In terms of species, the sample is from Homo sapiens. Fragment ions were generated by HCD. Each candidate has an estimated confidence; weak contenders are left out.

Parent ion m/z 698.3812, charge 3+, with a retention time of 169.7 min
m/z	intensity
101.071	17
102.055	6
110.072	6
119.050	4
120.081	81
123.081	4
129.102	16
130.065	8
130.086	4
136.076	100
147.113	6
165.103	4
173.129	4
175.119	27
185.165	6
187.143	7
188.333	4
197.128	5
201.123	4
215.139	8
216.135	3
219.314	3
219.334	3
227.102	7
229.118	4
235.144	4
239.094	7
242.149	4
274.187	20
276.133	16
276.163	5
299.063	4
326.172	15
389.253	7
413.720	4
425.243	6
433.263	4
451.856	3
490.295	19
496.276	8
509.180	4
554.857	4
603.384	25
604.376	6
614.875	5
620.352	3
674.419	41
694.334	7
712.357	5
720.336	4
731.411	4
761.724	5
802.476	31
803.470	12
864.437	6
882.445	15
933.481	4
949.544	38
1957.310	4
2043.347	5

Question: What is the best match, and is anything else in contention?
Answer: PEVVASELGYVFQAITLTR (confident, 99%)

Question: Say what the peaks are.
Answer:
* 136.076 = immonium Y
* 120.081 = immonium F
* 674.419 = y6
* 949.544 = y8
* 802.476 = y7
* 175.119 = y1
* 603.384 = y5
* 490.295 = y4
* 101.071 = immonium Q
* 276.133 = internal FQ
* 882.445 = b9
* 326.172 = b3
* 215.139 = internal IT
* 496.276 = b5
* 227.102 = b2
* 389.253 = y3
* 187.143 = internal IT-CO
* 694.334 = b7-H2O
* 425.243 = b4
* 864.437 = b9-H2O
* 102.055 = immonium E
* 712.357 = b7
* 197.128 = internal IT-H2O
* 276.163 = y2
* 229.118 = internal EV
* 201.123 = internal EV-CO

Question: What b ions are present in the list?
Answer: b2, b3, b4, b5, b7 and b9.

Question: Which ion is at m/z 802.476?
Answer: Ion: y7. m/z: 802.476. Corresponds to the last 7 residues (QAITLTR), charge 1+.

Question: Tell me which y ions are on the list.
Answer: y1, y2, y3, y4, y5, y6, y7 and y8.